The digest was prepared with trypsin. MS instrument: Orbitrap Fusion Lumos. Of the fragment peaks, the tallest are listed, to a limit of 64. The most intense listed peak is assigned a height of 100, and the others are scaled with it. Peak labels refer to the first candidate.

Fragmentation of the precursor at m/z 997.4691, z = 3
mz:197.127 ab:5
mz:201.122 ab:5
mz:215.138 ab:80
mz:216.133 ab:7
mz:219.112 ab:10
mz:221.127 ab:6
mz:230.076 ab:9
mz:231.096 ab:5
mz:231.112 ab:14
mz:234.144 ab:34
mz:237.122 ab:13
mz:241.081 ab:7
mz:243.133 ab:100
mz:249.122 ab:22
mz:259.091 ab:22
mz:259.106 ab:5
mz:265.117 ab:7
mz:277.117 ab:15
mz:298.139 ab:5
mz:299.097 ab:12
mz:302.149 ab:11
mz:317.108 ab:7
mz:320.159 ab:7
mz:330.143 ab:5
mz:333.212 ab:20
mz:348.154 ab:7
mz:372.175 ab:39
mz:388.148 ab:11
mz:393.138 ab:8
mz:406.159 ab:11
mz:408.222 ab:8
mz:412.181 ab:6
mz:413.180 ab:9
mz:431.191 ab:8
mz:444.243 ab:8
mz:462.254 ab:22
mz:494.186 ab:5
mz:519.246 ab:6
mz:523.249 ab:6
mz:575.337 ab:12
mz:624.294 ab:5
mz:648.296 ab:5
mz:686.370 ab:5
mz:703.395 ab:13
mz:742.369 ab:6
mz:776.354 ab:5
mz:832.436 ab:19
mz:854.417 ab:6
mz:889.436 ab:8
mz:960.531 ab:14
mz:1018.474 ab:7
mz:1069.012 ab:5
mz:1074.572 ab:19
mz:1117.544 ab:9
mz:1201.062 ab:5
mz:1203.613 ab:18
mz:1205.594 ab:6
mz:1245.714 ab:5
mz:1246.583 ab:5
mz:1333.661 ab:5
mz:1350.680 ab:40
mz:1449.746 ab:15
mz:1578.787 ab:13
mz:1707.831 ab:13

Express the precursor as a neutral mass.
That works out to 2989.385 Da: (m/z − 1.00728) × 3.

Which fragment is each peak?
{"234.144": "y2 +SK", "333.212": "y3 +V", "462.254": "y4 +E", "575.337": "y5 +I", "703.395": "y6 +Q", "832.436": "y7 +E", "960.531": "y8 +K", "1074.572": "y9 +N", "1203.613": "y10 +E", "1350.680": "y11 +F", "1449.746": "y12 +V", "1578.787": "y13 +E", "1707.831": "y14 +E", "854.417": "y14++", "1069.012": "y18++", "1201.062": "y20++ +TY", "243.133": "b2 +LE", "372.175": "b3 +E", "519.246": "b4 +F", "216.133": "y2-H2O", "444.243": "y4-H2O", "686.370": "y6-NH3", "1333.661": "y11-NH3", "215.138": "a2", "201.122": "internal SL", "219.112": "internal FA", "230.076": "internal ND", "231.096": "internal EE-CO", "237.122": "internal TY-CO", "241.081": "internal EE-H2O", "249.122": "internal EF-CO", "259.091": "internal EE", "259.106": "internal EF-H2O", "265.117": "internal TY", "277.117": "internal EF", "299.097": "internal NDS-H2O", "302.149": "internal FAT-H2O", "317.108": "internal NDS", "320.159": "internal FAT", "330.143": "internal EFA-H2O", "348.154": "internal EFA", "388.148": "internal EEF-H2O", "393.138": "internal YND", "406.159": "internal EEF", "494.186": "internal TYND"}

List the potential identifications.
LEEFATYNDSLEEVFENKEQIEVSK
How sure: very strong

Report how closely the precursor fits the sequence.
The error is -7.5 ppm, given a calculated m/z of 997.4766.

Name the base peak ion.
Assignment for m/z 243.133: b2, i.e. the first 2 residues (LE), charge 1+.